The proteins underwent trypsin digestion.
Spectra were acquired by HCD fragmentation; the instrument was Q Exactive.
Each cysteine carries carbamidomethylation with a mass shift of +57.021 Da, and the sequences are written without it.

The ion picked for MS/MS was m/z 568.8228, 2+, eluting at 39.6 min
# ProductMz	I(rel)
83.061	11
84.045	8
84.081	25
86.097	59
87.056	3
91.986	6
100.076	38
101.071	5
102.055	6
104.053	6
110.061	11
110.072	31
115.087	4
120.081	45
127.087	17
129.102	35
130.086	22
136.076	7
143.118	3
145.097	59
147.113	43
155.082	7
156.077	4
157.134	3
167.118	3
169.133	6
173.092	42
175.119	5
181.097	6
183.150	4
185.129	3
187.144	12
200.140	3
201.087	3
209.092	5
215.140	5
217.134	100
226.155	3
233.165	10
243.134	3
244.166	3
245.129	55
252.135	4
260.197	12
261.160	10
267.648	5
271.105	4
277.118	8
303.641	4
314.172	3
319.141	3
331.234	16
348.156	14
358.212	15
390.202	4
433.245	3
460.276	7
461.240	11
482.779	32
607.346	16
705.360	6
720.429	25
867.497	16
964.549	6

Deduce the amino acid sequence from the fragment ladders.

The precursor's neutral mass is 1135.631 Da, given m/z 568.8228 and charge 2+.

y fragments, read from the C-terminus, starting with one water and one proton (19.018):
y1 147.113: +128.095 = K
y2 260.197: +113.084 = L/I
y3 331.234: +71.037 = A
y4 460.276: +129.042 = E
y5 607.346: +147.070 = F
y6 720.429: +113.083 = L/I
y7 867.497: +147.068 = F
y8 964.549: +97.052 = P
Gap from the last y ion to MH+: 172.09 = a gap that fits A + T (order open)

Sequence with mass gaps: (172.09 Da)PFLFEALK. Leu and Ile weigh the same, so both are written L.

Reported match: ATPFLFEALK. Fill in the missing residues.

AT weighs 172.085, for the gap of 172.09.
Its calculated mass is 1135.628 Da, and the precursor gives 1135.631.

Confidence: 99%
Peak annotations: 84.045 E-H2O immonium | 84.081 K-NH3 immonium | 86.097 L/I immonium | 102.055 E immonium | 120.081 F immonium | 129.102 y1-H2O | 130.086 y1-NH3 | 145.097 a2 | 147.113 y1 | 155.082 b2-H2O | 157.134 int AL-CO | 173.092 b2 | 185.129 int AL | 201.087 int EA | 217.134 int PF-CO | 233.165 int FL-CO | 245.129 int PF | 252.135 b3-H2O | 260.197 y2 | 261.160 int FL | 277.118 int FE | 314.172 int EAL | 331.234 y3 | 348.156 int FEA | 358.212 int PFL | 390.202 int LFE | 460.276 y4 | 461.240 int LFEA | 482.779 y8++ | 607.346 y5 | 705.360 int PFLFEA | 720.429 y6 | 867.497 y7 | 964.549 y8